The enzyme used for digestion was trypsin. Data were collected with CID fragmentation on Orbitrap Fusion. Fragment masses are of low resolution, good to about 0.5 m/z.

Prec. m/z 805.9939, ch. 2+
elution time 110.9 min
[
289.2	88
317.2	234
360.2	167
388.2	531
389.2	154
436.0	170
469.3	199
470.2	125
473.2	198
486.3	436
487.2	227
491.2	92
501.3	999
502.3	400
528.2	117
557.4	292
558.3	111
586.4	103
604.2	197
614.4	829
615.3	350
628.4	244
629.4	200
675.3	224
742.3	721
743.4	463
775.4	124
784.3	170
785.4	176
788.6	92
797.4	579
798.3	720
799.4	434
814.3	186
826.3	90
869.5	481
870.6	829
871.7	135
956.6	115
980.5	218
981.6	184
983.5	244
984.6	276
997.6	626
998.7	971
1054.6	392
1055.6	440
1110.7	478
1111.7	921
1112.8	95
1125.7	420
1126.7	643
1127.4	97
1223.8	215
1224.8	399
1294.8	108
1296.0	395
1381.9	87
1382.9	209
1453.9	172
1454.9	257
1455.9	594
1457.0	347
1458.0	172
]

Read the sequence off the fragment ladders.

Charge 2+ and m/z 805.9939 put the neutral mass of the precursor at 1609.973 Da.

y series | from C-terminus | start H2O + H+ (19.018):
y(n) 486.3: +467.3 = a gap of unknown composition
y(n) 557.4: +71.1 = A
y(n) 628.4: +71.0 = A
y(n) 798.3: +169.9 = a gap, perhaps A + V, or G + L/I
y(n) 869.5: +71.2 = A
y(n) 997.6: +128.1 = Q
y(n) 1110.7: +113.1 = L/I
y(n) 1223.8: +113.1 = L/I
y(n) 1294.8: +71.0 = A
Subtracting the last y ion from MH+: 316.2 = S with the terminal +229.16

b series (read from the N-terminus; start 1.007, a proton):
b1 317.2: +316.2 = S with the terminal +229.16
b2 388.2: +71.0 = A
b3 501.3: +113.1 = L/I
b4 614.4: +113.1 = L/I
b5 742.3: +127.9 = Q
b(n) 870.6: +128.3 = a gap, perhaps Q, or A + G
b(n) 983.5: +112.9 = L/I
b(n) 1054.6: +71.1 = A
b(n) 1125.7: +71.1 = A
MH+ minus water minus the last b ion: 467.3 = a gap of unknown composition

The complement of y 798.3 lies 56.9 from b 870.6: G

Reading, N- to C-terminus: [TMT6plex]-SALLQAGLAA<467.3> (unresolved stretches are given as masses). Each L may be isoleucine.

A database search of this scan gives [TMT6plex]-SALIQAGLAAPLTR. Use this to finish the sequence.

PLTR accounts for the 467.3 gap (calc. 467.286).
Whole peptide: calculated 1609.972 Da, measured 1609.973.

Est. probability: 99%
Matched peaks: 501.3 b3; 614.4 b4; 870.6 b7; 742.3 b5; 798.3 y8; 997.6 y10; 388.2 b2; 869.5 y9; 1110.7 y11; 486.3 y4; 799.4 y8 iso1; 1125.7 b10; 502.3 b3 iso1; 1054.6 b9; 615.3 b4 iso1; 557.4 y5; 628.4 y6; 983.5 b8; 317.2 b1; 1223.8 y12; 469.3 y4-NH3; 473.2 a3; 360.2 a2; 871.7 b7 iso1; 558.3 y5 iso1; 1294.8 y13; 586.4 a4; 289.2 a1